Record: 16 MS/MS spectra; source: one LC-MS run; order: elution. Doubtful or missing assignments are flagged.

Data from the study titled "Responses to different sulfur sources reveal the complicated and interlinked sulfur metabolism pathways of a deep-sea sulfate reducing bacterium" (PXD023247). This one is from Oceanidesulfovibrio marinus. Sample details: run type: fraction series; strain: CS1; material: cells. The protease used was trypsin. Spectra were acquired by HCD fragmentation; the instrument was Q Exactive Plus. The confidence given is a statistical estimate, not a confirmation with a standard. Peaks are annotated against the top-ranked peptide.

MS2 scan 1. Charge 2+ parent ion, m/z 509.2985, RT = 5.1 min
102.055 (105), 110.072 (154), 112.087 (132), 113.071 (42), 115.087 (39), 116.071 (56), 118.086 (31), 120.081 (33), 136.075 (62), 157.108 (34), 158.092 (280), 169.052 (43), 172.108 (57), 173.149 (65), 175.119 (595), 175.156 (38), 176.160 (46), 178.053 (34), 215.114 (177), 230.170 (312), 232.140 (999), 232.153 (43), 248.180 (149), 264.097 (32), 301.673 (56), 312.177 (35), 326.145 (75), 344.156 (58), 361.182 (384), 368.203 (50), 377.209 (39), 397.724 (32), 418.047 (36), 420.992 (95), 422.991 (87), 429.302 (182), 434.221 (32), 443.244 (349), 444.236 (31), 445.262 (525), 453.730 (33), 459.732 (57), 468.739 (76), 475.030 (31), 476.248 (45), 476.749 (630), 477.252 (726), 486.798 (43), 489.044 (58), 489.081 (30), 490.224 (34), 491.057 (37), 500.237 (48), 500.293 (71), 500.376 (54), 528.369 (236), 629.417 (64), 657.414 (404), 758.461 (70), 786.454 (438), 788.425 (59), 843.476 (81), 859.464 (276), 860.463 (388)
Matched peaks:
ion	m/z
y2	232.140
y1	175.119
b5	786.454
b4	657.414
y3	361.182
cleaved tag	230.170
y1-NH3	158.092
b3	528.369
b2	429.302
y2-NH3	215.114
immonium R-NH3	112.087
immonium E	102.055
b6	843.476
p-H2O²⁺	500.293
a5	758.461
a4	629.417
y3-NH3	344.156
a3	500.376
y4	490.224
y1-H2O	157.108
Best hit: [+229.1629]-KAVEEGR [30%]; or K[+229.1629]AVEEGR [15%]

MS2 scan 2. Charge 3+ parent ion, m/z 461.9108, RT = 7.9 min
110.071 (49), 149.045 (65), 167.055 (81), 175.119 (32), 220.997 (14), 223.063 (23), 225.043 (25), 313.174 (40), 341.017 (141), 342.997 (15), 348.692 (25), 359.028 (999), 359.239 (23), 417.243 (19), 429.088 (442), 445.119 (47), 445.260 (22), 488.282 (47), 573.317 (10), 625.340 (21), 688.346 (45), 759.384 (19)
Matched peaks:
ion	m/z
immonium H	110.071
y4	488.282
b5	688.346
y5²⁺	313.174
y1	175.119
y6²⁺	348.692
y3	359.239
b3	445.260
y5	625.340
b6	759.384
b4	573.317
Best hit: [+229.1629]-SGAQDAHEAIR [99%]
Calculated mass: 1382.7105 Da | Mass error: +0.0 ppm | Explained intensity: 15% | From protein: DNA topoisomerase 1 (topA, A0ABX6NIU0)

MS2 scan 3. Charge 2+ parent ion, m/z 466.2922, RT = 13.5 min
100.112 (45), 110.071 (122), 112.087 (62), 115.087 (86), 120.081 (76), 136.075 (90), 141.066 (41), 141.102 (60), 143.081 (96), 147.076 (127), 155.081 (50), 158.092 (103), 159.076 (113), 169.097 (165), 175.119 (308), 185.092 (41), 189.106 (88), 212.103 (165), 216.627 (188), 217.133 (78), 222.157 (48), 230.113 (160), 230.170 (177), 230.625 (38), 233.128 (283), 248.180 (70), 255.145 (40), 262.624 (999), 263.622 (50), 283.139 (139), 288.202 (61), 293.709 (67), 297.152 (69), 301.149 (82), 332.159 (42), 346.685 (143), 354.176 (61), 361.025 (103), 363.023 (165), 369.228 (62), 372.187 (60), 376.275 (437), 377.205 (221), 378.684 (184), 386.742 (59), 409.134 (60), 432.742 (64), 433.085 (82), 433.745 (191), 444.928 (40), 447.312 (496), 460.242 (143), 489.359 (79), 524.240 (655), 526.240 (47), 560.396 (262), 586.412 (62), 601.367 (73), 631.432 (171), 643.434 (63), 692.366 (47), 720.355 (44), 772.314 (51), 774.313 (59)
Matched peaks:
ion	m/z
y2	447.312
y1	376.275
y3	560.396
cleaved tag	230.170
y4	631.432
b3-H2O	212.103
b3	230.113
b4-H2O	283.139
b2	143.081
a2	115.087
b4	301.149
b5-H2O	354.176
b5	372.187
y6-NH3²⁺	386.742
Best hit: AASAALAK[+229.1629] [99%]
Calculated mass: 930.5701 Da | Mass error: -0.3 ppm | Explained intensity: 28% | From protein: Vitamin B12-dependent ribonucleotide reductase (E8L03_14410, A0ABX6NL09)

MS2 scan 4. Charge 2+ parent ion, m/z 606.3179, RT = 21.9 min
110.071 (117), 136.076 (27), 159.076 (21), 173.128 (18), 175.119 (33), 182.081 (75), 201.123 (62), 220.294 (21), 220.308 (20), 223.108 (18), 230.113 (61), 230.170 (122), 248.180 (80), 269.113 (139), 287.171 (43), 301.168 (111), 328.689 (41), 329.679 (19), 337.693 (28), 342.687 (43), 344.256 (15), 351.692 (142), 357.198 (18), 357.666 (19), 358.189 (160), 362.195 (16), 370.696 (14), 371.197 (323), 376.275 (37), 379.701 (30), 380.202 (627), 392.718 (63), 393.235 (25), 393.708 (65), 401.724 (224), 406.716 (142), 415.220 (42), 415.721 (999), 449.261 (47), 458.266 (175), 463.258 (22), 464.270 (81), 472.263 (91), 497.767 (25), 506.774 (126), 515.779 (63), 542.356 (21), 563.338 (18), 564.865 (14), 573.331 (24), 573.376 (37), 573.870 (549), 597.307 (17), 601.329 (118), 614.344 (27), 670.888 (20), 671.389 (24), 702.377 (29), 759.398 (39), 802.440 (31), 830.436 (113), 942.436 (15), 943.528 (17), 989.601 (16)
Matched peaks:
ion	m/z
b6²⁺	415.721
b5²⁺	380.202
b5-H2O²⁺	371.197
b4²⁺	351.692
b6-H2O²⁺	406.716
y2	269.113
b8-H2O²⁺	506.774
cleaved tag	230.170
b3	601.329
immonium H	110.071
b6	830.436
b7²⁺	472.263
b2	464.270
y1	182.081
b8²⁺	515.779
int IS	201.123
int TGA	230.113
b4-H2O²⁺	342.687
b5	759.398
a6	802.440
b4	702.377
immonium Y	136.076
b1	393.235
a3	573.331
b7-H2O²⁺	463.258
int TG	159.076
int IS-CO	173.128
p-H2O²⁺	597.307
Best hit: [+229.1629]-YAHTGAISY [99%]
Calculated mass: 1210.6185 Da | Mass error: +2.2 ppm | Explained intensity: 64%

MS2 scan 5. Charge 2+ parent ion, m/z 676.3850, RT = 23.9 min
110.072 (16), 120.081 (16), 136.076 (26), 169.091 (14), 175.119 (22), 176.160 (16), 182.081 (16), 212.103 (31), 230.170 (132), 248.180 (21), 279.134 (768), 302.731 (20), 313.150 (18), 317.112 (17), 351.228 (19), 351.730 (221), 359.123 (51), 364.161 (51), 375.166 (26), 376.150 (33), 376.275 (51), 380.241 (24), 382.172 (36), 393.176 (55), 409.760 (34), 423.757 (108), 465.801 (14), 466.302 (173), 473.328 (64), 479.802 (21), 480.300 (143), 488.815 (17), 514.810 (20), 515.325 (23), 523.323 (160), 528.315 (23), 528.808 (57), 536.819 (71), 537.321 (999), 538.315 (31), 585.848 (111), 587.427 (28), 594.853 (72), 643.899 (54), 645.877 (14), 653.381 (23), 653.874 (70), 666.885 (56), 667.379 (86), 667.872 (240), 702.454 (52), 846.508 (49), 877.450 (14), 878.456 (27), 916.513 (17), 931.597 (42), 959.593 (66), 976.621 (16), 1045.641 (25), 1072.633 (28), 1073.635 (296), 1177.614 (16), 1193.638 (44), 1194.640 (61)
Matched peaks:
ion	m/z
b6²⁺	537.321
y2	279.134
b6	1073.635
p-NH3²⁺	667.872
b5²⁺	480.300
cleaved tag	230.170
b7²⁺	585.848
b4²⁺	423.757
p-H2O²⁺	667.379
b5	959.593
b6-NH3²⁺	528.808
y3	393.176
b2	702.454
b4	846.508
a5	931.597
y3-NH3	376.150
int NP	212.103
b1	587.427
y3-H2O	375.166
immonium Y	136.076
a6	1045.641
b6-H2O²⁺	528.315
y1	182.081
Best hit: [+229.1629]-K[+229.1629]DGSLNPY [99%]
Calculated mass: 1350.7549 Da | Mass error: +0.4 ppm | Explained intensity: 66% | From protein: Histidinol dehydrogenase (hisD, A0ABX6NEK1)

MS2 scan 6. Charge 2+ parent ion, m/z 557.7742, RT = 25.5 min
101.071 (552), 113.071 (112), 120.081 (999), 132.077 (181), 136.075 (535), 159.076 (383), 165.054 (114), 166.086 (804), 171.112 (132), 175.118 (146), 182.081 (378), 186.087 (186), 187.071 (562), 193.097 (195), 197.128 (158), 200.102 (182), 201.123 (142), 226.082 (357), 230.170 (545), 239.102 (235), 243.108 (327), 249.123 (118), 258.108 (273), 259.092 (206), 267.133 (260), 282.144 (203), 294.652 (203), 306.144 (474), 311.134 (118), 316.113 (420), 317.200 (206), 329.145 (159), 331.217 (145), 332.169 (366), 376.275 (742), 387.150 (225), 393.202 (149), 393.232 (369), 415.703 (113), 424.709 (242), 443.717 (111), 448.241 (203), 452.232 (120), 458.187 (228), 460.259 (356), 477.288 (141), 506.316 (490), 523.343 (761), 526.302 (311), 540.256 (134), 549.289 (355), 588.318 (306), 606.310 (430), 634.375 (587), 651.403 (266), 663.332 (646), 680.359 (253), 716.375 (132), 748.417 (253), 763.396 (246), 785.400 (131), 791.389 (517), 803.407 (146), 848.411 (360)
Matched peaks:
ion	m/z
immonium F	120.081
y1	166.086
b5	663.332
immonium Q	101.071
cleaved tag	230.170
b6	791.389
y3-H2O	306.144
b4	606.310
b7	848.411
b3	549.289
int GGQ	243.108
y2	267.133
a6	763.396
b1	317.200
b2	448.241
y2-H2O	249.123
Best hit: [+229.1629]-SMTGGQGTF [99%]
Calculated mass: 1113.5327 Da | Mass error: +1.0 ppm | Explained intensity: 36% | From protein: Elongation factor G (fusA, A0A6P1ZPD8)

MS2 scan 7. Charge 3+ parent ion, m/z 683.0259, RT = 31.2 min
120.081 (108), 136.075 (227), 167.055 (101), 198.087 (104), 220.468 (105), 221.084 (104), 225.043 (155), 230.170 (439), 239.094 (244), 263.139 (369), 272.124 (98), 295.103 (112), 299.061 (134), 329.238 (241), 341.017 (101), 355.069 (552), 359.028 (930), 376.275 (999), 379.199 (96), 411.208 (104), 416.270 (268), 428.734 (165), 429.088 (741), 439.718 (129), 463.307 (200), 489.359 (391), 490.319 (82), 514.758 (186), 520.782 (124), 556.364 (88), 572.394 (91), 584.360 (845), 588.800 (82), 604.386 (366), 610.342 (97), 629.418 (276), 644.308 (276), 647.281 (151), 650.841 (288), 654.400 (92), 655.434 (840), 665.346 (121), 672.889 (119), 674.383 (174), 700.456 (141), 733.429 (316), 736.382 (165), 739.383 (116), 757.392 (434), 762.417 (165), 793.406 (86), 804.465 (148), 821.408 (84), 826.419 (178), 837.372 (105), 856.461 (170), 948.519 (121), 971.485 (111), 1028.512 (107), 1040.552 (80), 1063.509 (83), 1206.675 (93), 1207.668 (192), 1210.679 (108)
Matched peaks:
ion	m/z
y1	376.275
cleaved tag	230.170
b5	757.392
y2	489.359
y3	604.386
y4	733.429
b4	644.308
b6	856.461
y5	804.465
y7	948.519
b5-H2O	739.383
b7	971.485
b8	1028.512
int VDG	272.124
Best hit: [+229.1629]-EN[-17.0265]STIVDGAGSAEDIK[+229.1629] [70%]

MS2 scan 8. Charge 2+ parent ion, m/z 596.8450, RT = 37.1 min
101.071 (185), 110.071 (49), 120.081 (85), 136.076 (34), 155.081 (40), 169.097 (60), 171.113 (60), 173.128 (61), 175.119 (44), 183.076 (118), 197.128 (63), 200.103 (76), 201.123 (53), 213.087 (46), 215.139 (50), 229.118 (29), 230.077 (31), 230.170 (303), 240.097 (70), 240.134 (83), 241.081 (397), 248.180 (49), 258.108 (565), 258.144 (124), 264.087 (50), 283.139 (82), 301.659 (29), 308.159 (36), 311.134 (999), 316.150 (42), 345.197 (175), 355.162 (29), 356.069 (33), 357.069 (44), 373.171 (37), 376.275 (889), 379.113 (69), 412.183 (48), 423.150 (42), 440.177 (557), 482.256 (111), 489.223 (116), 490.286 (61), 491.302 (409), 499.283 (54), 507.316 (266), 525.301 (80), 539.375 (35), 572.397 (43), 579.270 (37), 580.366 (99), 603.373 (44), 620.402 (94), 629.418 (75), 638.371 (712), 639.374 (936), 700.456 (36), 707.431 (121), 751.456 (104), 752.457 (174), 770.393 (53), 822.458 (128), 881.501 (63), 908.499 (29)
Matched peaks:
ion	m/z
y1	376.275
cleaved tag	230.170
y2	507.316
y5	822.458
b3	258.144
y4	707.431
y3	620.402
b3-H2O	240.134
y2-NH3	490.286
b2	171.113
y3-NH3	603.373
Best hit: LGSLDSLMK[+229.1629] [99%]
Calculated mass: 1191.6736 Da | Mass error: +1.5 ppm | Explained intensity: 22% | From protein: Signal recognition particle protein (ffh, A0A6P1ZKA0)

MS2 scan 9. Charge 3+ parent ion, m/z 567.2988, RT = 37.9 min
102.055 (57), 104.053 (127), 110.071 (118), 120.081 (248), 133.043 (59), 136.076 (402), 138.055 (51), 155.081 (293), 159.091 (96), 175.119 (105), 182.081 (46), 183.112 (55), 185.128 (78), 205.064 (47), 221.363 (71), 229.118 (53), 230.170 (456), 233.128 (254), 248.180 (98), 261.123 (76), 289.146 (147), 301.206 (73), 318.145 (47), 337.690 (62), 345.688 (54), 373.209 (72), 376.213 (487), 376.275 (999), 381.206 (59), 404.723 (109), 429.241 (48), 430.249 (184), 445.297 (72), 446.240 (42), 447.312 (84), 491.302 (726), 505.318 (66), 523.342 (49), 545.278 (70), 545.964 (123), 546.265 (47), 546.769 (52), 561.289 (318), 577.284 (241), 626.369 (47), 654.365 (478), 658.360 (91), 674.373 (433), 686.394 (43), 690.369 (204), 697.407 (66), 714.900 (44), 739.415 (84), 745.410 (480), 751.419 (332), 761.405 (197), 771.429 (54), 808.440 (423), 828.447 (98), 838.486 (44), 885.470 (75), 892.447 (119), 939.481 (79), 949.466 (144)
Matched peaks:
ion	m/z
y1	376.275
y2	491.302
y4²⁺	376.213
y3	654.365
cleaved tag	230.170
y5	808.440
immonium Y	136.076
y4	751.419
p-H2O³⁺	561.289
int GP	155.081
int PY-CO	233.128
b3	577.284
b4	690.369
b5	761.405
b2	430.249
b7	949.466
immonium M	104.053
p-CH4SO³⁺	545.964
b6	892.447
y5²⁺	404.723
b6-CH4SO	828.447
y6	939.481
int LA	185.128
int PY	261.123
b7-CH4SO	885.470
b1	301.206
b5-CH4SO	697.407
immonium E	102.055
b4-CH4SO	626.369
int GPY	318.145
Best hit: [+229.1629]-AEM[+15.9949]LAMGPYDK[+229.1629] [95%]
Calculated mass: 1698.8727 Da | Mass error: +1.1 ppm | Explained intensity: 69% | From protein: OmpA-like domain-containing protein (DQK91_12675, A0A6P1ZG84)

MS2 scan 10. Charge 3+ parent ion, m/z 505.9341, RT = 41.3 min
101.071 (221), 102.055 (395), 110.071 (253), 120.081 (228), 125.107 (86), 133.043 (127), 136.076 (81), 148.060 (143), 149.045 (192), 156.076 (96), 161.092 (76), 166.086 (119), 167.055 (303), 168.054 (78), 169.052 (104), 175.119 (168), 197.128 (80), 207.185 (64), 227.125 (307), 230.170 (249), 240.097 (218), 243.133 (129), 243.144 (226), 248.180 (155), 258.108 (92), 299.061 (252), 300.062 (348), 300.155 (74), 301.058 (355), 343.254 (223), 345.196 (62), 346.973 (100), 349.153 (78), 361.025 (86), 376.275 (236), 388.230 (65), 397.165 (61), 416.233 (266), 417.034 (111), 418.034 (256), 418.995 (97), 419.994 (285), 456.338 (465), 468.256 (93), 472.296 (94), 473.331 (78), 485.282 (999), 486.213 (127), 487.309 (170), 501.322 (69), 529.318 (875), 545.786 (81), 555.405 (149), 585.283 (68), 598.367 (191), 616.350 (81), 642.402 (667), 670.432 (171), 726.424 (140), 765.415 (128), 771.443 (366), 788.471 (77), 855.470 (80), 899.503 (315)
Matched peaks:
ion	m/z
b2	456.338
immonium H	110.071
cleaved tag	230.170
b1	343.254
b4	670.432
b3	555.405
immonium C(cam)	133.043
y4	486.213
y3	349.153
y5	585.283
Best hit: [+229.1629]-ILVDTC[+57.0215]VHC[+57.0215]GL [90%]
Calculated mass: 1514.7788 Da | Mass error: +1.1 ppm | Explained intensity: 15% | From protein: (Fe-S)-binding protein (DQK91_09065, A0A6P1ZGE9)

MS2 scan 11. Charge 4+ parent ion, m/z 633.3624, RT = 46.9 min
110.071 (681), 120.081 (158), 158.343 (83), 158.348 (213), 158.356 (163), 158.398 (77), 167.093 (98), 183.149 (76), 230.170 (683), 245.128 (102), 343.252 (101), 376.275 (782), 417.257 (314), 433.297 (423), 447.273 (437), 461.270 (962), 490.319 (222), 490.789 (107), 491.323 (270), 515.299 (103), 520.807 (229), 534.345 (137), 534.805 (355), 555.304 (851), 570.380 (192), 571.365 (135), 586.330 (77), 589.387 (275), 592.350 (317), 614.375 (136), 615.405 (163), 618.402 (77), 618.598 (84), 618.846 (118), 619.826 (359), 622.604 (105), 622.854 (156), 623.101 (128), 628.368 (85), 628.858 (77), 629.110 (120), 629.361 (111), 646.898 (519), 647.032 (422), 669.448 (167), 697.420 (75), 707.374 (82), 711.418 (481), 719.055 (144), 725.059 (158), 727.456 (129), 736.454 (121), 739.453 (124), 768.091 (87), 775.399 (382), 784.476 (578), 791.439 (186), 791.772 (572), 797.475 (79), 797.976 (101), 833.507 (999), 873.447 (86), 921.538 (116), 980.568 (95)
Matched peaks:
ion	m/z
y8²⁺	555.304
y1	376.275
cleaved tag	230.170
b10²⁺	646.898
b11²⁺	711.418
y12²⁺	775.399
y9²⁺	619.826
y3	592.350
b9²⁺	589.387
b7²⁺	491.323
b3	570.380
b4	669.448
p-NH3⁴⁺	629.110
p-NH3⁴⁺ isotope	629.361
b1	343.252
y14-NH3²⁺	873.447
p-H2O⁴⁺	628.858
Best hit: [+229.1629]-IINVVGRPVDELGPIDTDK[+229.1629], carrying a sodium ion in place of a proton (+21.982 Da) at an undetermined site [90%]
From protein: ATP synthase subunit beta (atpD, A0A6P1ZNR4)

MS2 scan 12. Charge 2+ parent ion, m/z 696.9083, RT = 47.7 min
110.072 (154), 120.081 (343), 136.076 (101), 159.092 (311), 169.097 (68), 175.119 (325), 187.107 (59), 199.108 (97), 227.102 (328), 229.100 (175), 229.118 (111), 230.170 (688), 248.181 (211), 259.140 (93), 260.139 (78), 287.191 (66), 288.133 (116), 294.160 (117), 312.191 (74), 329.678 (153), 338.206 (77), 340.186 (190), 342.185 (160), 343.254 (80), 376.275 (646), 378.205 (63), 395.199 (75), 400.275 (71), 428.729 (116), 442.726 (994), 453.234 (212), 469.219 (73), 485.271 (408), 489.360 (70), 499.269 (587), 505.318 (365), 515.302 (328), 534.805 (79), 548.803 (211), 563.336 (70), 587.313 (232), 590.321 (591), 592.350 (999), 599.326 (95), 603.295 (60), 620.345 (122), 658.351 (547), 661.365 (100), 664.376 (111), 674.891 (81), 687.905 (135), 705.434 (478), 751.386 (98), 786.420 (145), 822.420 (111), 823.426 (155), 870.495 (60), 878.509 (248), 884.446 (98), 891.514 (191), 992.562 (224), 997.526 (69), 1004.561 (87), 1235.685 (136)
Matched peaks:
ion	m/z
cleaved tag	230.170
immonium F	120.081
b3	515.302
y1	175.119
y8	878.509
p-H2O²⁺	687.905
y2-NH3	259.140
b8	1004.561
b2	400.275
b1	287.191
Best hit: [+229.1629]-GIN[+0.9840]AFTLGLTR [50%]

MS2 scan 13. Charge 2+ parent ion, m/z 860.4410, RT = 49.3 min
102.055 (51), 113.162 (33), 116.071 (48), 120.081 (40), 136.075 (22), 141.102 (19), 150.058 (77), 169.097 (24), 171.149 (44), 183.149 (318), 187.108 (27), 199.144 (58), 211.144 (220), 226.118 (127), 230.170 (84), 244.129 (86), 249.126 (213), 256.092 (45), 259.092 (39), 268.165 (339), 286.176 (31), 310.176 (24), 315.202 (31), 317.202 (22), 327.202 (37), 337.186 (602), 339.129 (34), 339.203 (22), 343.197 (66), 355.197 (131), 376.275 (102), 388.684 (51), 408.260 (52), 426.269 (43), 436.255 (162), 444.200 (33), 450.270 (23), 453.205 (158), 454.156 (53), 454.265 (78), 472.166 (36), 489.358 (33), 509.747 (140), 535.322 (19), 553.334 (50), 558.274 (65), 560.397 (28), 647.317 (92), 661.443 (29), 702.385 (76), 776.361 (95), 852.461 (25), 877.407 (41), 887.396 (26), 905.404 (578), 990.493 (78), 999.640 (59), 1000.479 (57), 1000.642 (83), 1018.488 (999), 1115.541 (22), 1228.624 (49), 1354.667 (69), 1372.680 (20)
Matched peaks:
ion	m/z
b8	1018.488
b7	905.404
int PIG	268.165
y2	249.126
int PIGS	355.197
int GSV-H2O	226.118
b6	776.361
b5	647.317
int GSV	244.129
cleaved tag	230.170
int PIGSV	454.265
a8	990.493
y1	150.058
y7	702.385
b12-H2O	1354.667
int GSVV	343.197
b8-H2O	1000.479
immonium E	102.055
int PIGSVV	553.334
b10	1228.624
a7	877.407
int SVV	286.176
b7-H2O	887.396
b9	1115.541
b1	317.202
b12	1372.680
Best hit: [+229.1629]-SSGGEEELPIGSVVM [99%]
Calculated mass: 1718.8600 Da | Mass error: +4.4 ppm | Explained intensity: 55%

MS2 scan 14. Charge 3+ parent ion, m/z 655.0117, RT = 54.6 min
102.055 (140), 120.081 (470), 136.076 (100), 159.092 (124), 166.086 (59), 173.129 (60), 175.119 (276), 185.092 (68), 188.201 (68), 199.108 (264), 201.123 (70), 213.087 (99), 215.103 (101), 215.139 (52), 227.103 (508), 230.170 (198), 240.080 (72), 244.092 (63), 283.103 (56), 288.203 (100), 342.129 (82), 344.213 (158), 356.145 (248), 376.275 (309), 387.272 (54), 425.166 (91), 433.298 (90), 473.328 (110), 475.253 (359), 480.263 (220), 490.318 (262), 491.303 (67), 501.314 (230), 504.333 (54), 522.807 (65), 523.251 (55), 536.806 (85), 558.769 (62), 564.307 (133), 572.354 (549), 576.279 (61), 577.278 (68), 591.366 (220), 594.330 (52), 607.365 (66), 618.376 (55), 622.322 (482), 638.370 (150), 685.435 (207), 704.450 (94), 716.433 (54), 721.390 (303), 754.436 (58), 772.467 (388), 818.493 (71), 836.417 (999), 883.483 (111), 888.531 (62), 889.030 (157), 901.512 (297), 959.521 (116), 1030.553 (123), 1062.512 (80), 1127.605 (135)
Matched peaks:
ion	m/z
b5	836.417
y5	572.354
int PE	227.103
b3	622.322
immonium F	120.081
y7	772.467
b2	475.253
b4	721.390
y8	901.512
y1	175.119
int PE-CO	199.108
int PEE	356.145
y4	501.314
y6	685.435
cleaved tag	230.170
b1	344.213
immonium E	102.055
y10	1127.605
y10²⁺	564.307
y9	1030.553
int VD	215.103
y2	288.203
int DP	213.087
int DPE	342.129
b7	1062.512
int SL	201.123
int DP-CO	185.092
int SL-CO	173.129
y3	387.272
a3	594.330
Best hit: [+229.1629]-NMFVDPEESLANVLR [99%]
Calculated mass: 1962.0084 Da | Mass error: +2.5 ppm | Explained intensity: 68%

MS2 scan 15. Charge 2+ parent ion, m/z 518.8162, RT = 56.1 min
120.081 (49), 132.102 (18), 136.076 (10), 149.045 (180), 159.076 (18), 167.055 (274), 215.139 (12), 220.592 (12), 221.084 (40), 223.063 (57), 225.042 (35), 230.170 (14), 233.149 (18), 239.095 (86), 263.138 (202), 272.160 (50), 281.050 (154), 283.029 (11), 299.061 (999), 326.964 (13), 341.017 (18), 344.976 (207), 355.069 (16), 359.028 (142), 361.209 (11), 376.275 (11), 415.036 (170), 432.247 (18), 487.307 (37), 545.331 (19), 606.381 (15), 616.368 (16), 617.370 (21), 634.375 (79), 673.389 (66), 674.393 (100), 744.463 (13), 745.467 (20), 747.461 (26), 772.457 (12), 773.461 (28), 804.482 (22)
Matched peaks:
ion	m/z
b4	634.375
y3-H2O	272.160
immonium F	120.081
b3	487.307
b5	747.461
b6	804.482
y1	132.102
y2	233.149
b4-H2O	616.368
a4	606.381
cleaved tag	230.170
y2-H2O	215.139
Best hit: [+229.1629]-GSLFLGTL [80%]

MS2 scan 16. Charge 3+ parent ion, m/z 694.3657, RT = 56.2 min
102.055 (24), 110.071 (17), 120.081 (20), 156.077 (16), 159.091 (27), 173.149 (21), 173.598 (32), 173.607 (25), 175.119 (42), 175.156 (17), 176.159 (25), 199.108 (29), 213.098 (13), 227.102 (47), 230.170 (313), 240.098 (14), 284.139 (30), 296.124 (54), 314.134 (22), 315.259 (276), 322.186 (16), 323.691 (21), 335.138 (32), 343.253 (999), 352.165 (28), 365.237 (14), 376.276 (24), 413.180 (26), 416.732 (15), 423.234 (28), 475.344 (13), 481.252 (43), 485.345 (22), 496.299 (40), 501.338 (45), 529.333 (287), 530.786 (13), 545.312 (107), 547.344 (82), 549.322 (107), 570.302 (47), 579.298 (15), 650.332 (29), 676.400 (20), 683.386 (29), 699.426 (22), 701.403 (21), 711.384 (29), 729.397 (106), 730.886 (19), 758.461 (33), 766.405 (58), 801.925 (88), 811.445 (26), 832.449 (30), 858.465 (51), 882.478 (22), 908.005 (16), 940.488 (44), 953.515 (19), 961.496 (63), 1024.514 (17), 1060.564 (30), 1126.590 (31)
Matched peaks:
ion	m/z
cleaved tag	230.170
b3	545.312
b5	729.397
y4	570.302
y7	940.488
y1	175.119
y9	1126.590
y5	683.386
b5-H2O	711.384
y3	423.234
y6	811.445
immonium E	102.055
a5	701.403
immonium F	120.081
b8-H2O	1024.514
y2	322.186
Best hit: [+229.1629]-SLDPSPESVEQLFTFR [90%]
Calculated mass: 2080.0680 Da | Mass error: +3.5 ppm | Explained intensity: 23% | From protein: Nitroreductase (E8L03_02205, A0ABX6NC36)